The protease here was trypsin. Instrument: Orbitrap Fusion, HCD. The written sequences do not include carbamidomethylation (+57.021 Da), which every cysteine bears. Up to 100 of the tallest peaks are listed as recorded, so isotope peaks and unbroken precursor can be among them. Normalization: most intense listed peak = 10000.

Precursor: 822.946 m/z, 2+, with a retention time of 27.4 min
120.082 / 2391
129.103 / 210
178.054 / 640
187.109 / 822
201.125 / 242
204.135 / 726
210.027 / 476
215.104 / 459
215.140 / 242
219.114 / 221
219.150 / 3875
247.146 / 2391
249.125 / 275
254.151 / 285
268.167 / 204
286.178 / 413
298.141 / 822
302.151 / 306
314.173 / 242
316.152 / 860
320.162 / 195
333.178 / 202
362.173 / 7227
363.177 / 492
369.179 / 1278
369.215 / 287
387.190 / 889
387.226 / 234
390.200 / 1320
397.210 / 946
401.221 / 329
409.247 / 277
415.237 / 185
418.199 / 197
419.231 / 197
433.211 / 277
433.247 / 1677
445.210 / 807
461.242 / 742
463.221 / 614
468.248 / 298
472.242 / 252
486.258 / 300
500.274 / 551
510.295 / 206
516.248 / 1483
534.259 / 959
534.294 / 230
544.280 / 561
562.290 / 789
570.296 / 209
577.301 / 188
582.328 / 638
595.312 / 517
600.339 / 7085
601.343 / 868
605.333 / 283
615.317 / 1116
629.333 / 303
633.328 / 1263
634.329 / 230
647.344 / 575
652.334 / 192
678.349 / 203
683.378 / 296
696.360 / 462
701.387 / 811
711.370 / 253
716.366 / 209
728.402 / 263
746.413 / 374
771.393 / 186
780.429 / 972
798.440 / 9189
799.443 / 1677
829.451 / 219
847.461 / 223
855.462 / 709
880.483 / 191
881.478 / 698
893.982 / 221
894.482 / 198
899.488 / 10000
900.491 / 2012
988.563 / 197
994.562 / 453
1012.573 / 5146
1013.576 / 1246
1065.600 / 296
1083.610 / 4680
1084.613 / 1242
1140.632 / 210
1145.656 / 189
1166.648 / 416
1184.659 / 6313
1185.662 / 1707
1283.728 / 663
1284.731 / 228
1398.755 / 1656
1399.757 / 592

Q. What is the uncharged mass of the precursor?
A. The value is 1643.877 Da, the product of (m/z − 1.00728) and 2.

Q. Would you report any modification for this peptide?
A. Modifications to report: none.

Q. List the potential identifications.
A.
  FVDVTAITPTPLGEGK, 99%

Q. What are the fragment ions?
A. 204.14 -> y2 +GK, 333.18 -> y3 +E, 390.20 -> y4 +G, 600.34 -> y6 +PL, 701.39 -> y7 +T, 798.44 -> y8 +P, 899.49 -> y9 +T, 1012.57 -> y10 +I, 1083.61 -> y11 +A, 1184.66 -> y12 +T, 1283.73 -> y13 +V, 1398.76 -> y14 +D, 247.15 -> b2 +FV, 362.17 -> b3 +D, 461.24 -> b4 +V, 562.29 -> b5 +T, 633.33 -> b6 +A, 746.41 -> b7 +I, 847.46 -> b8 +T, 129.10 -> y1-H2O, 187.11 -> y2-NH3, 316.15 -> y3-NH3, 486.26 -> y5-NH3, 582.33 -> y6-H2O, 683.38 -> y7-H2O, 780.43 -> y8-H2O, 881.48 -> y9-H2O, 994.56 -> y10-H2O, 1065.60 -> y11-H2O, 1166.65 -> y12-H2O, 544.28 -> b5-H2O, 615.32 -> b6-H2O, 728.40 -> b7-H2O, 829.45 -> b8-H2O, 219.15 -> a2, 433.25 -> a4, 534.29 -> a5, 605.33 -> a6, 201.13 -> int(VT), 215.10 -> int(VD), 215.14 -> int(IT), 268.17 -> int(PLG), 286.18 -> int(TAI), 314.17 -> int(VDV), 369.22 -> int(TPLG), 387.19 -> int(DVTA), 387.23 -> int(TAIT), 397.21 -> int(TPTP), 409.25 -> int(PTPL), 595.31 -> int(PTPLGE), 120.08 -> imm F, 363.18 -> b3 M+1, 601.34 -> y6 M+1, 634.33 -> b6 M+1, 799.44 -> y8 M+1, 900.49 -> y9 M+1, 1013.58 -> y10 M+1, 1084.61 -> y11 M+1, 1185.66 -> y12 M+1, 1284.73 -> y13 M+1, 1399.76 -> y14 M+1

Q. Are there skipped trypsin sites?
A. It has none.